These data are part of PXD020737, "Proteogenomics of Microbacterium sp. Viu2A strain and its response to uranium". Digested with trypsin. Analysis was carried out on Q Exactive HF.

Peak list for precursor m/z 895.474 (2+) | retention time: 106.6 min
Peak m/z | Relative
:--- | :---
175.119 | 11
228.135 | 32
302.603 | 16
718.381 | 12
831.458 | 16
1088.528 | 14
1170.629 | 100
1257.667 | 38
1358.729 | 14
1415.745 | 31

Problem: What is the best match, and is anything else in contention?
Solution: LNFGTSPEILTEAIER (99%)

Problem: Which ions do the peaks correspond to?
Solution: 1170.629 [y10]; 1257.667 [y11]; 228.135 [b2]; 1415.745 [y13]; 831.458 [y7]; 1358.729 [y12]; 718.381 [y6]; 175.119 [y1]

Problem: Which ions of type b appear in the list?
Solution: b2.